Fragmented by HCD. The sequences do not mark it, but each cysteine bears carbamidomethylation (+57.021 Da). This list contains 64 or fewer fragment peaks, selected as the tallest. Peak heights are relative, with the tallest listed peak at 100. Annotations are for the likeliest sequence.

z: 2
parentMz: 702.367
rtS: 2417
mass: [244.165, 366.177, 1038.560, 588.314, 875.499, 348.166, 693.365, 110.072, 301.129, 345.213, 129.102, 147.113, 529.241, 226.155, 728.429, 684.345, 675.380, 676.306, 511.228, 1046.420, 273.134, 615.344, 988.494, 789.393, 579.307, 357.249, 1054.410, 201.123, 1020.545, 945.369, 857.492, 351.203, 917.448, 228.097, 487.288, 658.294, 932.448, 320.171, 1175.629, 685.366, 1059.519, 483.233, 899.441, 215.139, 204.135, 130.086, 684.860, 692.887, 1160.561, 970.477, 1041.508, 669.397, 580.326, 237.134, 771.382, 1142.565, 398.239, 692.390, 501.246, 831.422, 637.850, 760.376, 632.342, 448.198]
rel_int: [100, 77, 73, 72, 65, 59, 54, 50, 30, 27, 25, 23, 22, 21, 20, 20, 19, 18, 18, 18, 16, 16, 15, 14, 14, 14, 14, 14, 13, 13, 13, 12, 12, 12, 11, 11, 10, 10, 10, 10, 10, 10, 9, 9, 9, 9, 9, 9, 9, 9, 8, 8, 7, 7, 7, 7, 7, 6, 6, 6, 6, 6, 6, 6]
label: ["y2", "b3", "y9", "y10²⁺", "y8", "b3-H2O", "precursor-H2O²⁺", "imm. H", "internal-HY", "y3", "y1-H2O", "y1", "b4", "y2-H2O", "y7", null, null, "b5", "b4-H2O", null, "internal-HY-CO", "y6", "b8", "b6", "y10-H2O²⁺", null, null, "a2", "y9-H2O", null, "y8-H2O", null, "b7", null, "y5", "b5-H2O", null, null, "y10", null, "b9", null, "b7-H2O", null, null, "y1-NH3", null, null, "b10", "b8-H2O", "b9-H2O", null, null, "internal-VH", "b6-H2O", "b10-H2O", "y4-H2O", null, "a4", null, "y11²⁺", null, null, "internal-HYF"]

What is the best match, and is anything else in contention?
  EVHYFLQAATPK: high, 99%

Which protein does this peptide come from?
Pleckstrin (PLEK, P08567), residues 322 to 333.

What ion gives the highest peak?
Identity of m/z 244.165: y2 - the last 2 residues (PK), charge 1+.

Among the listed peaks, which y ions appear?
y1, y2, y3, y5, y6, y7, y8, y9, y10 and y11.